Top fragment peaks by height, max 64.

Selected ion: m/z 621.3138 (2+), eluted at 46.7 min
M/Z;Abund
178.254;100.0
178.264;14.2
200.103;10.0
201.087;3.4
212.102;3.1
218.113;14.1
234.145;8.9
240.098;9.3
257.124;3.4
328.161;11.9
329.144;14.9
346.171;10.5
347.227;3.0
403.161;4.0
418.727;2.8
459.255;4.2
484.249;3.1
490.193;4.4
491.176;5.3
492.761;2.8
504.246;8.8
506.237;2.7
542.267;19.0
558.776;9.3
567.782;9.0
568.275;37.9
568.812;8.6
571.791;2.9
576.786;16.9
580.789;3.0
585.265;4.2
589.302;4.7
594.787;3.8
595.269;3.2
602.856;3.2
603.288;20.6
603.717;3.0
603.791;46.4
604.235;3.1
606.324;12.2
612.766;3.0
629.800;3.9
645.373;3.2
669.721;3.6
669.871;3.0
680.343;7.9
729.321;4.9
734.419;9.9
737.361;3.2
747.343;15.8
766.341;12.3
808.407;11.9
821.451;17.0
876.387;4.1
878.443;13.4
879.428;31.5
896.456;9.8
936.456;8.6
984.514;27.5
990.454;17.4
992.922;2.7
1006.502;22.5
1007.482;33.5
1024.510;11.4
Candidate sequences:
1. QEYSKFLQQA: 0.99
Modified residues: none
Elemental formula: C56H84N14O18
Calculated mass: 1240.6088 Da
Mass error: +3.4 ppm
Explained intensity: 51%
From protein: Zinc finger protein 148 (ZNF148, Q9UQR1)
Protein positions: 603-612
Species: Homo sapiens
Measured neutral mass: 1240.613 Da
Assigned peaks:
200.103,y(2)-H2O
201.087,y(2)-NH3
218.113,y(2)
240.098,b(2)-H2O
257.124,int(QQ)
328.161,y(3)-H2O
329.144,y(3)-NH3
346.171,y(3)
403.161,b(3)-H2O
459.255,y(4)
484.249,y(8)-NH3++
490.193,b(4)-H2O
491.176,b(4)-NH3
492.761,y(8)++
504.246,b(8)-NH3++
567.782,b(9)-H2O++
568.275,b(9)-NH3++
576.786,b(9)++
589.302,y(5)-NH3
606.324,y(5)
734.419,y(6)
766.341,b(6)-NH3
821.451,y(7)
878.443,b(7)-H2O
879.428,b(7)-NH3
896.456,b(7)
984.514,y(8)
1006.502,b(8)-H2O
1007.482,b(8)-NH3
1024.510,b(8)

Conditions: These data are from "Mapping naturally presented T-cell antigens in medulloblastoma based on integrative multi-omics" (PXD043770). The analysed material came from Homo sapiens. Conditions of this sample: material: brain tumor tissue; clinical group: medulloblastoma; extract: HLA class I immunoprecipitation (W6/32). These are peptides measured without any protease digest. Mass spectrometer Orbitrap Fusion Lumos, fragmentation CID.